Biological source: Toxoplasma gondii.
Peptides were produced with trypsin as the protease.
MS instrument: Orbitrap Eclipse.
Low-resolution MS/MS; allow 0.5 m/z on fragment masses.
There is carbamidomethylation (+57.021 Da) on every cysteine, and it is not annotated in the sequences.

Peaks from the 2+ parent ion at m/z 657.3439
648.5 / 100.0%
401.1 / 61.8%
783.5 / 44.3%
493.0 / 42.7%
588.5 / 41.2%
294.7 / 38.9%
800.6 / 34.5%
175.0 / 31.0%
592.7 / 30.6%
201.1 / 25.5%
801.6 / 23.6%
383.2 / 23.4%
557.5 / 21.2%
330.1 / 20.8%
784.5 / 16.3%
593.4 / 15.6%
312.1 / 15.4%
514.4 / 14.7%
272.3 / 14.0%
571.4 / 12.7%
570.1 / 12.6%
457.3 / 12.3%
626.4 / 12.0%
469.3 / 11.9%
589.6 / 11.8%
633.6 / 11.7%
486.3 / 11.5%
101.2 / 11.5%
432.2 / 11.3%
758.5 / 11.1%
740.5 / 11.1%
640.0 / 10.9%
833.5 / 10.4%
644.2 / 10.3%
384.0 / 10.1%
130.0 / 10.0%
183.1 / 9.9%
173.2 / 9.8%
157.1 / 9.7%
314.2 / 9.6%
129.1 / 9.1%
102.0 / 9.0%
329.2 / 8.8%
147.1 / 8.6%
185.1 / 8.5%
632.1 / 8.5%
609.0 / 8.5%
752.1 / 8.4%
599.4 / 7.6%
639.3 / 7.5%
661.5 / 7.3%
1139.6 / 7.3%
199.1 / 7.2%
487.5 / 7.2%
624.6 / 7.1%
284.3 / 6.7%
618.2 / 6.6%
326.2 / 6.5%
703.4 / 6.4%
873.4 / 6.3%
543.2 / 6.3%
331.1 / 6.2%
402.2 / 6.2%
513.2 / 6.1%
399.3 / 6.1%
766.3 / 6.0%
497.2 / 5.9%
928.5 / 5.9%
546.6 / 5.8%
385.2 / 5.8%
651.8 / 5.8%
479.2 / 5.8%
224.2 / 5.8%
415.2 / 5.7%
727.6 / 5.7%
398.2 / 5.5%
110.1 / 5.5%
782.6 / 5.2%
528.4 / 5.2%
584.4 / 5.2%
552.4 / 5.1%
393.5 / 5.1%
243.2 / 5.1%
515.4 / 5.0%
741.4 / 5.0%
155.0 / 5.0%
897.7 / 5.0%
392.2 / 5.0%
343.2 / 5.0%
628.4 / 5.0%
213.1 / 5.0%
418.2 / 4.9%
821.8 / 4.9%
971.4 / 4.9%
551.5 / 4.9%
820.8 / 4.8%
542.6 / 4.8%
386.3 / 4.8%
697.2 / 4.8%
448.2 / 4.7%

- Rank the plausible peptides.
  EAEALPDLGSRR
Conf.: 99%

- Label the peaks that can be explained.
  648.5 is parent-H2O^2 | 401.1 is b(4) or y(7)^2 | 783.5 is y(7)-NH3 | 493.0 is y(9)^2 | 588.5 is y(5) | 800.6 is y(7) | 175.0 is y(1) | 592.7 is y(11)^2 | 201.1 is b(2) | 383.2 is b(4)-H2O | 557.5 is y(10)^2 | 330.1 is b(3) | 784.5 is y(7)-NH3+i | 312.1 is b(3)-H2O | 514.4 is b(5) | 571.4 is y(5)-NH3 | 457.3 is y(4)-H2O or y(8)^2 | 589.6 is y(5)+i | 486.3 is a(5) | 183.1 is b(2)-H2O | 173.2 is a(2) | 157.1 is y(1)-H2O | 314.2 is y(2)-NH3 | 1139.6 is b(11) | 703.4 is y(6) | 515.4 is b(5)+i | 418.2 is y(3)